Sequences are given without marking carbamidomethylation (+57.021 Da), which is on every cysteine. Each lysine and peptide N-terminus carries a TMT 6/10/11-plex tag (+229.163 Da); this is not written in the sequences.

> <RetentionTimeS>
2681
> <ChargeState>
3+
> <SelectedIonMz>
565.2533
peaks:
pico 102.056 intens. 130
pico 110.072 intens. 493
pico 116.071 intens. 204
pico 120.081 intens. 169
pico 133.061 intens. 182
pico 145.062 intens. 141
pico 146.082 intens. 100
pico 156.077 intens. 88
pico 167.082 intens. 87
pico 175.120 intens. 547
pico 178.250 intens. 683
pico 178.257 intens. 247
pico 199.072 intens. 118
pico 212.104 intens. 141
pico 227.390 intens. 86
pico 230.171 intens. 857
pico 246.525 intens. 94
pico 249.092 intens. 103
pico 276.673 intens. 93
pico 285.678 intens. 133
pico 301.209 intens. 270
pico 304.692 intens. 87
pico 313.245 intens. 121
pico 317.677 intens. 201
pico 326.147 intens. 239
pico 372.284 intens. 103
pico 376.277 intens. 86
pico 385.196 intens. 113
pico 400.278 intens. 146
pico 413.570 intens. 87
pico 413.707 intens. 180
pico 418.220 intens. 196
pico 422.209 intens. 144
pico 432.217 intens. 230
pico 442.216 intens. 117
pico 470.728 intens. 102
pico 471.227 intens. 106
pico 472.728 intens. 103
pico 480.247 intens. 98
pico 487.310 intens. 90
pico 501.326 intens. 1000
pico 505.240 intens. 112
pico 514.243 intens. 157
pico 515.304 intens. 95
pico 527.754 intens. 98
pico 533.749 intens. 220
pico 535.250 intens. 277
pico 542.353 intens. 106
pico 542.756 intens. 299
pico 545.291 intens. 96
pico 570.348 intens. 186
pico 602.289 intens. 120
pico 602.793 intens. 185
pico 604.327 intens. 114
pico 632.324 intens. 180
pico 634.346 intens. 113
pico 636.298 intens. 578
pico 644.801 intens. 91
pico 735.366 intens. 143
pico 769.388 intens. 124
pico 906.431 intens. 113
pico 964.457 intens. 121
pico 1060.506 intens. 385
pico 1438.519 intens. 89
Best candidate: GGSGGSHGGGSGFGGESGG
How sure: 0.99
Also possible: -
Molecular formula: C64[13C]4H101N22[15N]O28; Cleavages seen: 10 of 18; Precursor neutral mass: 1692.738 Da; Cleavage: one end was not made by the enzyme; Order not shown by the fragments: G1-G5, F13-G14, G15-S17
Annotated peaks: tag ion 230.171 | imm. H 110.072 | b12^2 542.756 | b12-18^2 533.749 | y2 133.061 | b8^2 413.707 | b6 632.324 | imm. F 120.081 | b11^2 514.243 | imm. E 102.056 | b7 769.388 | b9^2 442.216 | a6 604.327 | b7^2 385.196 | b11-18^2 505.240 | b10^2 M+1 471.227 | b10^2 470.728 | b5 545.291 | b14^2 644.801

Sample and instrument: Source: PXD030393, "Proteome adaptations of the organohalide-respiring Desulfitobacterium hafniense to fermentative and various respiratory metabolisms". Taxonomy: Desulfitobacterium hafniense DCB-2. The peptides come from proteins digested with trypsin. MS2 spectra: HCD, acquired on Orbitrap Fusion Lumos.